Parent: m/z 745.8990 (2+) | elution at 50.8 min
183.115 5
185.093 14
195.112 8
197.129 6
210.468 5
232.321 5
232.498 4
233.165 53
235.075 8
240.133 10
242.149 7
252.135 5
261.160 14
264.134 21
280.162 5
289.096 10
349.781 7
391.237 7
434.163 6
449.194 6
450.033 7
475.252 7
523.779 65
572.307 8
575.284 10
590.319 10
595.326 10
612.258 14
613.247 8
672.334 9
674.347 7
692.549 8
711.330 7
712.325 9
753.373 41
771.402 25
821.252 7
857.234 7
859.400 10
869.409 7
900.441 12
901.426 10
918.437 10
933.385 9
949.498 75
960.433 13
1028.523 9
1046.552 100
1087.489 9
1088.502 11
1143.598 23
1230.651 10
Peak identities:
- y5, 590.32
- y6, 753.37
- y8, 949.50
- y8^2, 475.25
- y9, 1046.55
- y9^2, 523.78
- y10, 1143.60
- y10^2, 572.31
- y11, 1230.65
- b2, 261.16
- a2, 233.17
- internal SP, 185.09
- internal PP, 195.11
- internal PV, 197.13
- internal PPPV, 391.24
- internal PVYSQ, 575.28
- internal PPVYSQ, 672.33
- internal PVYSQV, 674.35
Matches:
- LFSPPPVYSQVEK - 0.99
PTMs: none | Theoretical neutral mass: 1489.7817 Da | Mass error: +1.2 ppm | Bond coverage: 6 of 12 | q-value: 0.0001

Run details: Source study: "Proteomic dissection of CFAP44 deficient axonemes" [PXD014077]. Species sampled: Leishmania mexicana MHOM/GT/2001/U1103. The sample: strain: MHOM/GT/2001/U1103 Cas9 T7; material: flagellar skeletons (axonemes) of promastigotes; genotype: parental (Cas9 T7); extract: detergent- and salt-insoluble flagellar skeleton fraction. The digestion used trypsin. Instrument: Q Exactive; fragmentation: HCD.